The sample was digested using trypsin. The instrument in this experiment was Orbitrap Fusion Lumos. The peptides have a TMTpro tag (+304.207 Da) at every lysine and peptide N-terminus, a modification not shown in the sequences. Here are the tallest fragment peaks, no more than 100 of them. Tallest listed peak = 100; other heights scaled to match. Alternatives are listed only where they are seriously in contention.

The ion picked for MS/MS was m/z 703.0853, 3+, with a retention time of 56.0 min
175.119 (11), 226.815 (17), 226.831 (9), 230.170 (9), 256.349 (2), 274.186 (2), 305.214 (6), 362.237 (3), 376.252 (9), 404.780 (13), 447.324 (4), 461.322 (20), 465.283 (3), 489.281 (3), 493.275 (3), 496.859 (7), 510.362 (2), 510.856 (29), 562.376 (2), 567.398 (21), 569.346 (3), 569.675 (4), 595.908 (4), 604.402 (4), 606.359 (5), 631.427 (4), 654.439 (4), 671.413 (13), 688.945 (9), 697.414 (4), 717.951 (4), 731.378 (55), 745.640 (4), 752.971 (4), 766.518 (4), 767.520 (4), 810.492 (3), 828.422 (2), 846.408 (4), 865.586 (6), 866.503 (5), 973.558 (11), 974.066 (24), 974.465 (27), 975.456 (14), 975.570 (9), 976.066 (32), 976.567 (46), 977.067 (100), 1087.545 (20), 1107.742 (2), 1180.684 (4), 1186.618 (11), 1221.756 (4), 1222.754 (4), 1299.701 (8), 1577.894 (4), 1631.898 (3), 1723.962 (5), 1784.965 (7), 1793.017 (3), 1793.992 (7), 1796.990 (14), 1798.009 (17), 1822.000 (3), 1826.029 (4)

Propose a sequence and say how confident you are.
1) AKLVIGADGANSQVR (confidence 0.99)

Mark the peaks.
175.119 is y1+, 274.186 is y2+, 305.214 is whole tag, 376.252 is b1+, 404.780 is b2++, 461.322 is b3++, 489.281 is y4+, 510.856 is b4++, 567.398 is b5++, 595.908 is b6++, 631.427 is b7++, 688.945 is b8++, 697.414 is precursor-NH3+++, 731.378 is y7+, 752.971 is b10++, 846.408 is y8+, 866.503 is y14++, 974.465 is y10+, 1087.545 is y11+, 1186.618 is y12+, 1299.701 is y13+